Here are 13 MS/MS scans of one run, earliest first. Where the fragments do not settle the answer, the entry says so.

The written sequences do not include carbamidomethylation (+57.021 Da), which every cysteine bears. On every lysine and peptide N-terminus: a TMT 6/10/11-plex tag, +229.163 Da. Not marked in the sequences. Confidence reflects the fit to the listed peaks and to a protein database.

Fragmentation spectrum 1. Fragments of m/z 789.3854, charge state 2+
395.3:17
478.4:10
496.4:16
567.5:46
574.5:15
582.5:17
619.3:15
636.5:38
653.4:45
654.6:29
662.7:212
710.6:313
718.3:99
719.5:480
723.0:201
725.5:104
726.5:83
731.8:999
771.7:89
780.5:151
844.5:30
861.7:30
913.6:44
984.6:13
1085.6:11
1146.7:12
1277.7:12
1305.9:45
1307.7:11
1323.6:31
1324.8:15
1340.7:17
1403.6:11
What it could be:
#1 SSGLRNS[+79.9663]ATGYR (moderate)
Precursor neutral mass: 1576.756 Da
Peak identities: 395.3 [y3] | 478.4 [y4-H2O] | 496.4 [y4] | 567.5 [y5] | 574.5 [b4] | 636.5 [y6-H3PO4] | 653.4 [b11-H3PO4++] | 780.5 [precursor-H2O++] | 844.5 [b6] | 913.6 [b7-H3PO4] | 984.6 [b8-H3PO4] | 1085.6 [b9-H3PO4] | 1305.9 [b11-H3PO4]

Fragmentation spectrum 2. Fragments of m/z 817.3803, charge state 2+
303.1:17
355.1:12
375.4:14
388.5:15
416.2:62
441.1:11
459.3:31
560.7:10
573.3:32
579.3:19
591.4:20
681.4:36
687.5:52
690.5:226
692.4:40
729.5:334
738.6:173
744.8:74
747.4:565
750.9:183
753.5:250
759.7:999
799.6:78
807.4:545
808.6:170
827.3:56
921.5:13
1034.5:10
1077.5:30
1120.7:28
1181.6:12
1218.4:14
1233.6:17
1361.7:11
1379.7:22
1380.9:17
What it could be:
#1 GEYIDNRS[+79.9663]SQR (weak)
#2 GEYIDNRSS[+79.9663]QR (weak)
Precursor neutral mass: 1632.746 Da
Peak identities (first sequence): 303.1 [y2] | 416.2 [b2] | 459.3 [y4-H3PO4] | 681.4 [b10-H3PO4++] | 692.4 [b4] | 729.5 [y6-H3PO4] | 807.4 [b5] | 827.3 [y6] | 921.5 [b6] | 1077.5 [b7] | 1233.6 [b9-H3PO4] | 1361.7 [b10-H3PO4]

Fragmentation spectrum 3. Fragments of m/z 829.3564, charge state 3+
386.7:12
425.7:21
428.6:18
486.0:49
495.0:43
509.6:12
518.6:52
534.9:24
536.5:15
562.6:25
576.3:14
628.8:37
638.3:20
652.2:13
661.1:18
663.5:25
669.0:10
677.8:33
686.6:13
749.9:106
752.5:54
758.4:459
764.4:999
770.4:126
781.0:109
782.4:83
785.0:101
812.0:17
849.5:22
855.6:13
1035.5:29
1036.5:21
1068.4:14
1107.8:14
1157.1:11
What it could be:
#1 REEQT[+79.9663]DTS[+79.9663]DGESVTHHIR (moderate)
#2 REEQTDT[+79.9663]S[+79.9663]DGESVTHHIR (very weak)
#3 REEQT[+79.9663]DT[+79.9663]SDGESVTHHIR (very weak)
Precursor neutral mass: 2485.047 Da
Peak identities (first sequence): 486.0 [b6-H3PO4++] | 518.6 [y9++] | 534.9 [b6++] | 562.6 [y4] | 663.5 [y5] | 758.4 [y13-H2O++] | 770.4 [b11-H3PO4++] | 849.5 [y7] | 1035.5 [y9] | 1036.5 [y9 13C]

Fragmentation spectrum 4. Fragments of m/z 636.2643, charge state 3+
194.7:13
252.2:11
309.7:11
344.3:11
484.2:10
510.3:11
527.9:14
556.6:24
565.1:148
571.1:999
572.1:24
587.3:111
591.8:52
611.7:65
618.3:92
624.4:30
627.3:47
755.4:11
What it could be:
#1 SSSYTSIS[+79.9663]S[+79.9663]DDGRR (weak)
#2 SSSYTS[+79.9663]ISS[+79.9663]DDGRR (very weak)
Precursor neutral mass: 1905.771 Da
Peak identities (first sequence): 618.3 [y5] | 627.3 [y10++] | 755.4 [b5]

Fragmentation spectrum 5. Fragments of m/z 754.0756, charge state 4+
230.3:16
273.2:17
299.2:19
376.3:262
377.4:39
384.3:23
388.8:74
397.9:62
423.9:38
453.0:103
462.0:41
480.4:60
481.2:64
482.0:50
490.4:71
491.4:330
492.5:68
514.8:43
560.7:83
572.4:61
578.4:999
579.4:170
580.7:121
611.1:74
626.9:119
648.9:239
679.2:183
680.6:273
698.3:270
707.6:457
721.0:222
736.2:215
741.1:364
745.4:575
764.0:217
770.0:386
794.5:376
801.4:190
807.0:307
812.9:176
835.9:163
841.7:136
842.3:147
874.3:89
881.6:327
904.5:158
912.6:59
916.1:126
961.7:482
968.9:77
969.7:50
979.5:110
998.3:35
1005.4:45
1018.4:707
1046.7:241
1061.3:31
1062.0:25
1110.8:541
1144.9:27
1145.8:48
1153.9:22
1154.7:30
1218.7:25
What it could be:
#1 ERDSELS[+79.9663]DTDSGCCLGQSESDK (strong)
#2 ERDS[+79.9663]ELSDTDSGCCLGQSESDK (very weak)
PTMs: phosphorylation on S7
Precursor mass error: +0.1 ppm
Intensity explained: 53%
Precursor neutral mass: 3012.273 Da
Peak identities (first sequence): 376.3 [y1] | 377.4 [y1 13C] | 397.9 [y5++] | 423.9 [b5++] | 462.0 [y6++] | 480.4 [b6++] | 490.4 [y7++] | 491.4 [y2] | 492.5 [y2 13C] | 514.8 [b7-H3PO4++] | 572.4 [b8-H3PO4++] | 578.4 [y3] | 579.4 [y3 13C] | 626.9 [y9++] | 680.6 [b10-H3PO4++] | 707.6 [y4] | 764.0 [b11-H2O++] | 794.5 [y5] | 801.4 [b12++] | 881.6 [b13++] | 904.5 [y6-H2O] | 912.6 [b14-H3PO4++] | 961.7 [b14++] | 968.9 [b15-H3PO4++] | 979.5 [y7] | 1046.7 [b16++] | 1110.8 [b17++] | 1218.7 [b19++]

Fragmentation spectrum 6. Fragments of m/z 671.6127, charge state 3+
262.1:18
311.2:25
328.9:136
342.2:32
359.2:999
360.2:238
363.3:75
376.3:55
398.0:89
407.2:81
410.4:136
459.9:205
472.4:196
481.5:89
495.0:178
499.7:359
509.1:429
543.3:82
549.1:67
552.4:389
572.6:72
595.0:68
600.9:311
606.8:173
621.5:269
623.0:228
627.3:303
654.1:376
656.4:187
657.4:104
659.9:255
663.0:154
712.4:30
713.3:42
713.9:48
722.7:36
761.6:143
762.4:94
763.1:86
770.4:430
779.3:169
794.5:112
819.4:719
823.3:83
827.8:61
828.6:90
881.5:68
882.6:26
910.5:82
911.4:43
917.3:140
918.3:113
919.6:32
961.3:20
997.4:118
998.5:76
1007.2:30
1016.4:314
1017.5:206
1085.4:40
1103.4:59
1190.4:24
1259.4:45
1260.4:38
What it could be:
#1 S[+79.9663]ASSCDVSSS[+79.9663]PSLPSR (weak)
#2 SAS[+79.9663]SCDVSSS[+79.9663]PSLPSR (very weak)
#3 SASS[+79.9663]CDVSSS[+79.9663]PSLPSR (very weak)
Precursor neutral mass: 2011.816 Da
Peak identities (first sequence): 262.1 [y2] | 328.9 [y6++] | 342.2 [y3-NH3] | 359.2 [y3] | 360.2 [y3 13C] | 363.3 [y7-H3PO4++] | 410.4 [b6-H3PO4++] | 472.4 [y4] | 499.7 [y9++] | 543.3 [b8-H2O++] | 552.4 [b8++] | 656.4 [y6] | 657.4 [y6 13C] | 819.4 [b6-H3PO4] | 823.3 [y7] | 910.5 [y8] | 911.4 [y8 13C] | 917.3 [b6] | 997.4 [y9] | 1016.4 [b7] | 1017.5 [b7 13C] | 1085.4 [b8-H2O] | 1103.4 [b8] | 1190.4 [b9]

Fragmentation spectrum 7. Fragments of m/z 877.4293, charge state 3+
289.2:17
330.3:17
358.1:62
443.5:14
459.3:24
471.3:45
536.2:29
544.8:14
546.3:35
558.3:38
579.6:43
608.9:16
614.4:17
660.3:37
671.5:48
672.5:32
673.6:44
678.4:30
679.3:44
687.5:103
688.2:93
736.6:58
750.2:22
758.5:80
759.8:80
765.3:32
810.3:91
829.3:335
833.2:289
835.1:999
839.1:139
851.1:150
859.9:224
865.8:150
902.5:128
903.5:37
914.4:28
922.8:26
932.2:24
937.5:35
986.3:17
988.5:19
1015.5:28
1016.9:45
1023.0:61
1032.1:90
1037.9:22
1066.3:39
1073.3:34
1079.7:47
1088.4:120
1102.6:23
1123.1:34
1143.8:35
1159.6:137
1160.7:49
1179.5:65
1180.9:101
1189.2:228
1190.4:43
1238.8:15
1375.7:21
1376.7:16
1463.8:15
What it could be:
#1 QLSLSSSRS[+79.9663]SEGSLGGQNSGIGGR (moderate)
#2 QLSLSSS[+79.9663]RSSEGSLGGQNSGIGGR (very weak)
#3 QLSLSSSRSS[+79.9663]EGSLGGQNSGIGGR (very weak)
#4 QLSLSS[+79.9663]SRSSEGSLGGQNSGIGGR (very weak)
Precursor neutral mass: 2629.266 Da
Peak identities (first sequence): 289.2 [y3] | 358.1 [b1] | 459.3 [y5] | 471.3 [b2] | 546.3 [y6] | 558.3 [b3] | 579.6 [b9-H3PO4++] | 660.3 [y7] | 671.5 [b4] | 687.5 [b11-H3PO4++] | 736.6 [b11++] | 758.5 [b5] | 759.8 [b13-H3PO4++] | 902.5 [y10] | 903.5 [y10 13C] | 1015.5 [y11] | 1066.3 [b20-H3PO4++] | 1102.6 [y12] | 1159.6 [y13] | 1160.7 [y13 13C] | 1179.5 [b23-H3PO4++] | 1375.7 [y15] | 1376.7 [y15 13C]

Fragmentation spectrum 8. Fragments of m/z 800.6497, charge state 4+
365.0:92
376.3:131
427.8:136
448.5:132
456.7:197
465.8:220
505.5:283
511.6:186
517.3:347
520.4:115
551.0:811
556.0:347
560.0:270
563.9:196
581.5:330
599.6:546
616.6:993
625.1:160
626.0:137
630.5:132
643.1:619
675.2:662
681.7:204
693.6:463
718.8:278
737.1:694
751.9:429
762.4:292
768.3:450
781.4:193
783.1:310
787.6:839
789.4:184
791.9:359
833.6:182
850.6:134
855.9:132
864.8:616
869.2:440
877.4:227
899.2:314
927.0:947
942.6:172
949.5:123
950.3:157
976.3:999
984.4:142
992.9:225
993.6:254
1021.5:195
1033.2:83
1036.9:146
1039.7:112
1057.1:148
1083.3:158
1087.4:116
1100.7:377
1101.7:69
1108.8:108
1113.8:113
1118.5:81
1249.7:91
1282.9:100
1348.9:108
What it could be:
#1 VTGTEGSSSTLVDYTSTSSTGGS[+79.9663]PVRK (strong)
PTMs: phosphorylation on S23
Precursor mass error: -0.1 ppm
Intensity explained: 36%
Precursor neutral mass: 3198.570 Da
Peak identities: 365.0 [y4++] | 376.3 [y1] | 427.8 [y6-H3PO4++] | 448.5 [y5++] | 505.5 [y7++] | 556.0 [y8++] | 643.1 [y10++] | 693.6 [y11++] | 737.1 [y12++] | 787.6 [y13++] | 864.8 [b15++] | 869.2 [y14++] | 877.4 [y5-H2O or y15-H3PO4++] | 899.2 [b16-H2O++ or y24-H2O+++] | 949.5 [b17-H2O++] | 976.3 [y16++] | 1083.3 [y18++] | 1249.7 [b11]

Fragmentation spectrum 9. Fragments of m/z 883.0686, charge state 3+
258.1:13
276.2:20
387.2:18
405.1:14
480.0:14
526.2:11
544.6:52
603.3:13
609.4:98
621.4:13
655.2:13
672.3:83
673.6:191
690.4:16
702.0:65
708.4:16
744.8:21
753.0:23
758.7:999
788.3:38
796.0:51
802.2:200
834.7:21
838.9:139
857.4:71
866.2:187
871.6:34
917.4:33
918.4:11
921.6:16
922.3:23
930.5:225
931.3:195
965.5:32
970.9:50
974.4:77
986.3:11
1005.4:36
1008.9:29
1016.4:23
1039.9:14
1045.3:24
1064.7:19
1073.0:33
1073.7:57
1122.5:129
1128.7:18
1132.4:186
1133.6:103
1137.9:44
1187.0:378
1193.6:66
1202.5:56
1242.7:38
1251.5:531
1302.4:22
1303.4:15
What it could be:
#1 LEKEEEEGISQESS[+79.9663]EEEQ (weak)
#2 LEKEEEEGISQES[+79.9663]SEEEQ (weak)
Precursor neutral mass: 2646.184 Da
Peak identities (first sequence): 544.6 [b5++] | 603.3 [y5-H3PO4] | 673.6 [b7++] | 702.0 [b8++] | 758.7 [b9++] | 788.3 [y6] | 802.2 [b10++] | 866.2 [b11++] | 917.4 [y7] | 918.4 [y7 13C] | 930.5 [b12++] | 1008.9 [b14-H3PO4++] | 1045.3 [y8] | 1073.0 [b15-H3PO4++] | 1122.5 [b15++] | 1132.4 [y9] | 1133.6 [y9 13C] | 1137.9 [b16-H3PO4++] | 1202.5 [b17-H3PO4++] | 1251.5 [b17++] | 1302.4 [y11] | 1303.4 [y11 13C]

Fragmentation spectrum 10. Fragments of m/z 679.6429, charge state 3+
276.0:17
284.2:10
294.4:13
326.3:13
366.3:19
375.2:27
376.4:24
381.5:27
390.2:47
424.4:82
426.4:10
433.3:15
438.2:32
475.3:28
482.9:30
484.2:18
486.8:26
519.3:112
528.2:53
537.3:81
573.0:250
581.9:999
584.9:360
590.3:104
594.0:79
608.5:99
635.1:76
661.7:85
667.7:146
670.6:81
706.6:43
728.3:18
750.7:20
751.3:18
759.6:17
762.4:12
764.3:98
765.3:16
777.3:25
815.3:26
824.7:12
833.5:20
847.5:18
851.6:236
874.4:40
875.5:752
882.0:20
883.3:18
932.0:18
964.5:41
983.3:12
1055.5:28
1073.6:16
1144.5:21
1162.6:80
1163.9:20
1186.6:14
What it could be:
#1 SS[+79.9663]T[+79.9663]PLPTISSSAENTR (weak)
#2 S[+79.9663]ST[+79.9663]PLPTISSSAENTR (very weak)
#3 S[+79.9663]S[+79.9663]TPLPTISSSAENTR (very weak)
Precursor neutral mass: 2035.907 Da
Peak identities (first sequence): 390.2 [y3] | 482.9 [y9++] | 519.3 [y4] | 537.3 [b7++] | 573.0 [y11-H2O++] | 581.9 [y11++] | 584.9 [b8-H2O++] | 590.3 [y5] | 594.0 [b8++] | 764.3 [y7] | 765.3 [y7 13C] | 815.3 [b13-H2O++] | 851.6 [y8 or y15-H2O++] | 874.4 [b6-H3PO4] | 875.5 [b5] | 964.5 [y9] | 1055.5 [b7-H2O] | 1144.5 [y11-H2O] | 1162.6 [y11] | 1186.6 [b8]

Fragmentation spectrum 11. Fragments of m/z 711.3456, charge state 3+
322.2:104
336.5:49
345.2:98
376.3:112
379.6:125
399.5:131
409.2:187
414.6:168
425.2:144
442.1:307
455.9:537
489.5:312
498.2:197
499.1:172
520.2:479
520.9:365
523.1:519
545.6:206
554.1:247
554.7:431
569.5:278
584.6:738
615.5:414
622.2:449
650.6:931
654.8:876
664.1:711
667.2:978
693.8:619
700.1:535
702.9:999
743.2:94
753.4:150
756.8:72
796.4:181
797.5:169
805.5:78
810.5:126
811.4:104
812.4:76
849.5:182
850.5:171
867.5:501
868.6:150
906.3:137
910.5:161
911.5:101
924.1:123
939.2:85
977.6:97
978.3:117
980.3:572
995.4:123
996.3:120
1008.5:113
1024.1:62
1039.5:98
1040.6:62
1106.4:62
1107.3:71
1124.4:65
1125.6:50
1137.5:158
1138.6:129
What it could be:
#1 SGLQLS[+79.9663]LEQGTGENSFR (strong)
PTMs: phosphorylation on S6
Precursor mass error: +0.0 ppm
Intensity explained: 33%
Precursor neutral mass: 2131.015 Da
Peak identities: 322.2 [y2] | 409.2 [y3] | 498.2 [y9++] | 523.1 [y4] | 569.5 [b8++] | 584.6 [b9-H3PO4++] | 615.5 [b4] | 702.9 [y12++] | 756.8 [b13-H3PO4++] | 796.4 [b13-H2O++] | 805.5 [b13++] | 810.5 [y7] | 867.5 [y8] | 868.6 [y8 13C] | 906.3 [b15++] | 910.5 [b7-H3PO4] | 911.5 [b7-H3PO4 13C] | 995.4 [y9] | 1008.5 [b7] | 1106.4 [y10-H2O] | 1124.4 [y10] | 1125.6 [y10 13C] | 1137.5 [b8] | 1138.6 [b8 13C]

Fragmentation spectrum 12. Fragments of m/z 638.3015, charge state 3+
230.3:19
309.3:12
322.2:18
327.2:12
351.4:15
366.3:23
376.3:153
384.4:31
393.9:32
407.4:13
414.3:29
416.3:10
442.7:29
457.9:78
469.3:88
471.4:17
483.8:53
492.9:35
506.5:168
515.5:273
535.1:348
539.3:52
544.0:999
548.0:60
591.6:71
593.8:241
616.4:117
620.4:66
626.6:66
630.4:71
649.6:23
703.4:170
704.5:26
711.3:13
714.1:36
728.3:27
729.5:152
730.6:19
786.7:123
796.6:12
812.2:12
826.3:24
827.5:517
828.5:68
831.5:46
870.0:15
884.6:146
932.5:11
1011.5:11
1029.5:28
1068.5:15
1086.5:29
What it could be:
#1 MS[+79.9663]SLVGPTQSFFM[+15.9949]R (weak)
#2 MSS[+79.9663]LVGPTQSFFM[+15.9949]R (weak)
Precursor neutral mass: 1911.883 Da
Peak identities (first sequence): 322.2 [y2] | 457.9 [y7-H2O++] | 469.3 [y3] | 492.9 [b8-H3PO4++] | 506.5 [y8-H2O++] | 515.5 [y8++] | 535.1 [y9-H2O++] | 544.0 [y9++] | 616.4 [y4] | 630.4 [b4-H3PO4] | 649.6 [b10++] | 703.4 [y5] | 704.5 [y5 13C] | 714.1 [b11-H2O++] | 728.3 [b4] | 729.5 [b5-H3PO4] | 730.6 [b5-H3PO4 13C] | 827.5 [b5] | 828.5 [b5 13C] | 831.5 [y6] | 884.6 [b6] | 932.5 [y7] | 1029.5 [y8] | 1086.5 [y9]

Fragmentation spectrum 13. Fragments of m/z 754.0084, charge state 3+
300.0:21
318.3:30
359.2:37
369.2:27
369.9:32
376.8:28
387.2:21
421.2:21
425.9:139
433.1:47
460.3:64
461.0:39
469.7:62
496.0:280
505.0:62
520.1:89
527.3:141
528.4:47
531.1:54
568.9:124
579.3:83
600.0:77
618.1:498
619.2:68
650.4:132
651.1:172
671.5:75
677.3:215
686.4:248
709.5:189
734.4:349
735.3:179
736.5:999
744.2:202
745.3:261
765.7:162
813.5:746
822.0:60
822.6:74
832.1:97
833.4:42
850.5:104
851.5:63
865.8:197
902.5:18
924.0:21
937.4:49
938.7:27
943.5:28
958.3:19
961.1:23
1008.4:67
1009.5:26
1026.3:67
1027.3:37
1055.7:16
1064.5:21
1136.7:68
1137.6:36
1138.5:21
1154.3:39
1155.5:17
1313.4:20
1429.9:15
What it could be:
#1 EPAPLLSAQYETLSDS[+79.9663]DD (strong)
PTMs: phosphorylation on S16
Precursor mass error: -0.0 ppm
Intensity explained: 43%
Precursor neutral mass: 2259.003 Da
Peak identities: 318.3 [y3-H3PO4] | 359.2 [b1] | 425.9 [b6++] | 433.1 [y4-H3PO4] | 520.1 [y5-H3PO4] | 527.3 [b3] | 528.4 [b3 13C] | 531.1 [y4] | 568.9 [b9++] | 618.1 [y5] | 619.2 [y5 13C] | 650.4 [b10++] | 709.5 [a5] | 734.4 [y7-H3PO4] | 735.3 [y7-H3PO4 13C] | 765.7 [b12++] | 822.0 [b13++] | 832.1 [y7] | 850.5 [b6] | 851.5 [b6 13C] | 865.8 [b14++] | 937.4 [b7] | 1026.3 [y9-H3PO4] | 1027.3 [y9-H3PO4 13C] | 1136.7 [b9] | 1137.6 [b9 13C] | 1154.3 [y10-H3PO4] | 1155.5 [y10-H3PO4 13C]

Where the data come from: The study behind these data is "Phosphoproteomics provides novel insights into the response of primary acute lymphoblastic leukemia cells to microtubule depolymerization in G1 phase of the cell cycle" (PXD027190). The specimen is from Homo sapiens. The study asks which protein expression and phosphorylation changes follow microtubule depolymerization by vincristine in G1-phase primary acute lymphoblastic leukemia cells. Elutriated G1 cells were treated with vehicle or vincristine for 12 h, with or without palbociclib pretreatment to block death induction, in biological triplicate and measured by TMT-multiplexed phosphoproteomics and total proteomics. The sample: strain: ALL-5 primary acute lymphoblastic leukemia cells; material: cells (G1 phase, elutriated); health: acute lymphoblastic leukemia; medium: Iscove's Modified Dulbecco's Medium with supplements; extract: phosphopeptide enriched (TiO2 and Fe-NTA). Protein digestion was performed with trypsin. These spectra were measured on Orbitrap Fusion Lumos. Low-resolution MS/MS; allow 0.5 m/z on fragment masses.